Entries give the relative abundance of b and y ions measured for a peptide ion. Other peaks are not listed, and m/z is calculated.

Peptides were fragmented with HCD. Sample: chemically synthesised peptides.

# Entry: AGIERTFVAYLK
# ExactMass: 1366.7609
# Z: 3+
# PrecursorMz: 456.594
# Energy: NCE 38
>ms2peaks
1. 129.066 24.0 "b2"
2. 147.113 100.0 "y1"
3. 242.150 2.0 "b3"
4. 260.197 67.0 "y2"
5. 423.260 21.0 "y3"
6. 437.743 2.0 "b8^2"
7. 494.297 26.0 "y4"
8. 499.295 5.0 "y8^2"
9. 527.294 5.0 "b5"
10. 563.816 16.0 "y9^2"
11. 593.366 8.0 "y5"
12. 611.335 1.0 "b11^2"
13. 620.358 6.0 "y10^2"
14. 628.341 7.0 "b6"
15. 648.869 13.0 "y11^2"
16. 740.434 2.0 "y6"
17. 841.482 2.0 "y7"
18. 874.478 50.0 "b8"
19. 945.515 2.0 "b9"

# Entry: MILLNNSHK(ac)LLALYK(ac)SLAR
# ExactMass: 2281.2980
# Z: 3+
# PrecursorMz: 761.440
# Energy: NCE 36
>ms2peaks
1. 175.119 34.0 "y1"
2. 245.132 88.0 "b2"
3. 358.216 20.0 "b3"
4. 446.272 31.0 "y4"
5. 547.295 9.0 "b9^2"
6. 616.378 35.0 "y5"
7. 748.951 6.0 "y12^2"
8. 779.441 77.0 "y6"
9. 892.525 47.0 "y7"
10. 906.510 9.0 "y15^2"
11. 962.540 28.0 "b16^2"
12. 963.562 100.0 "y8"
13. 1019.594 29.0 "y17^2"
14. 1076.646 72.0 "y9"
15. 1189.730 59.0 "y10"
16. 1359.836 44.0 "y11"
17. 1496.895 8.0 "y12"

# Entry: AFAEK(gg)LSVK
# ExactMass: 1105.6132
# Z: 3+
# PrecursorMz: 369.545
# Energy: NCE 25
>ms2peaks
1. 147.113 54.0 "y1"
2. 219.113 84.0 "b2"
3. 246.181 19.0 "y2"
4. 290.150 10.0 "b3"
5. 333.213 70.0 "y3"
6. 344.721 13.0 "y5^2"
7. 409.243 15.0 "y6^2"
8. 419.193 3.0 "b4"
9. 444.761 100.0 "y7^2"
10. 446.297 72.0 "y4"
11. 518.295 44.0 "y8^2"
12. 661.330 3.0 "b5"
13. 688.435 72.0 "y5"
14. 817.478 32.0 "y6"
15. 888.515 12.0 "y7"